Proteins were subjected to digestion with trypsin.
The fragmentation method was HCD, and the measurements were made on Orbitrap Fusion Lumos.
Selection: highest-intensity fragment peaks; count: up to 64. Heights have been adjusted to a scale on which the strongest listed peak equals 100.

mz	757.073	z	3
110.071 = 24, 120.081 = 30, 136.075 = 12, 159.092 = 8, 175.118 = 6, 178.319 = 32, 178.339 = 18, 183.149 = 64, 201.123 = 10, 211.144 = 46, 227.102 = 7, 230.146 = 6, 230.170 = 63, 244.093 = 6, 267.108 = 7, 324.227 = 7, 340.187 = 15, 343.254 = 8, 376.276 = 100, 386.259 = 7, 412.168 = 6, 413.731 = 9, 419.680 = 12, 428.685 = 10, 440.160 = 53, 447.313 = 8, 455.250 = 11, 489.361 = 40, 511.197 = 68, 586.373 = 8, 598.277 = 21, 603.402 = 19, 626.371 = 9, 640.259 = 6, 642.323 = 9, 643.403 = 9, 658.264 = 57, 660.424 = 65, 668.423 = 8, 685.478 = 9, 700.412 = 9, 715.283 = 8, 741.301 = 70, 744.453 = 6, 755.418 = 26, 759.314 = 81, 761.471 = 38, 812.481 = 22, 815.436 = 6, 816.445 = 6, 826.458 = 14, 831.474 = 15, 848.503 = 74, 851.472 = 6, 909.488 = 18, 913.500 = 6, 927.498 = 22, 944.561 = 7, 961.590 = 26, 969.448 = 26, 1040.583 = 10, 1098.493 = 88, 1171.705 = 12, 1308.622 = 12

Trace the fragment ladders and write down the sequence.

The precursor has m/z 757.073 and charge 3+, which gives a neutral mass of 2268.197 Da.

y ladder, read from the C-terminal end, beginning with water plus a proton (19.018):
y1 376.276: +357.258 = K(+229.16)
y2 489.361: +113.085 = L/I
y3 603.402: +114.041 = N
y4 660.424: +57.022 = G
y5 761.471: +101.047 = T
y6 848.503: +87.032 = S
y7 961.590: +113.087 = L/I
Beyond the last y ion, up to the whole peptide (MH+): 1307.61 = an unresolved gap

In the b series, reading runs from the N-terminus and begins at a proton (1.007):
b? 440.160: +439.153 = an unresolved gap
b? 511.197: +71.037 = A
b? 658.264: +147.067 = F
b? 759.314: +101.050 = T
b? 969.448: +210.134 = maybe L/I + P; order not shown
b? 1098.493: +129.045 = E
b? 1308.622: +210.129 = maybe L/I + P; order not shown

These singly charged ions give only part of the sequence: [439.153]AFT[210.134]E[210.129]LSTGNLK(tmt). Read L as L or I.

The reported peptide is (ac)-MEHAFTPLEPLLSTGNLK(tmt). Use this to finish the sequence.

- (ac)-MEH: calculated 439.153, observed 439.153
- PL: calculated 210.137, observed 210.134
- PL: calculated 210.137, observed 210.129
Whole peptide: calculated 2268.203 Da, measured 2268.197.

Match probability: 0.99
Fragment annotation:
376.276	y1
1098.493	b9
759.314	b6
848.503	y6
741.301	b6-H2O
511.197	b4
660.424	y4
183.149	internal-PL-CO
230.170	tag ion
658.264	b5
440.160	b3
211.144	internal-PL
489.361	y2
761.471	y5
120.081	immonium F
969.448	b8
961.590	y7
110.071	immonium H
598.277	b10++
603.402	y3
831.474	y6-NH3
340.187	internal-PLE
419.680	b7-H2O++
1308.622	b11
201.123	internal-LS
428.685	b7++
643.403	y4-NH3
586.373	y9++
267.108	internal-EH
944.561	y7-NH3
227.102	internal-EP
324.227	internal-PLL
744.453	y5-NH3
412.168	a3
640.259	b5-H2O